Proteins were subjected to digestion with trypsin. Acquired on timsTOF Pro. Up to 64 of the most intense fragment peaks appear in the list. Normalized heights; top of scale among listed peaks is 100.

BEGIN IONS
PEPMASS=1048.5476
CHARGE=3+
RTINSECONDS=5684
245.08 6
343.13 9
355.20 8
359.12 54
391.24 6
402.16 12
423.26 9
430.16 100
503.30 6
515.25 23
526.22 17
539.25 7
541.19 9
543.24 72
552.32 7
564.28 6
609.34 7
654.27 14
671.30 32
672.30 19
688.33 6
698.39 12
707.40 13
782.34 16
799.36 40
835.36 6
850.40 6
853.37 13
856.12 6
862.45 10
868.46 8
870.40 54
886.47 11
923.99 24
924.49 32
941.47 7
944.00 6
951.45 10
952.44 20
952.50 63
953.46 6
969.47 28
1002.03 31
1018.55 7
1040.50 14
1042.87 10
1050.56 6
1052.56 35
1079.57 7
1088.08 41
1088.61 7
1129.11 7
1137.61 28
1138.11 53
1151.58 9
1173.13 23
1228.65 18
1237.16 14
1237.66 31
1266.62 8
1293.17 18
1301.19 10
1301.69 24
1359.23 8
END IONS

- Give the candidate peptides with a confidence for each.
  DENALQQAVATVGPISVAIDAGHTSFQLYK, secure, 99%

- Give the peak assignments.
  245.08 → b2
355.20 → internal TVGP
359.12 → b3
402.16 → a4
423.26 → y3
430.16 → b4
515.25 → a5
526.22 → b5-17
543.24 → b5
654.27 → b6-17
671.30 → b6
698.39 → y5
782.34 → b7-17
799.36 → b7
853.37 → b8-17
868.46 → y7-18
870.40 → b8
886.47 → y7
923.99 → y17^2
924.49 → y17^2 13C
941.47 → a9
951.45 → b9-18
952.44 → b9-17
952.50 → y18^2
969.47 → b9
1002.03 → y19^2
1040.50 → b10
1042.87 → parent-17^3
1052.56 → y20^2
1079.57 → y21-17^2
1088.08 → y21^2
1129.11 → y22-17^2
1137.61 → y22^2
1138.11 → y22^2 13C
1151.58 → y10
1173.13 → y23^2
1228.65 → y24-17^2
1237.16 → y24^2
1237.66 → y24^2 13C
1266.62 → y11
1301.19 → y25^2
1301.69 → y25^2 13C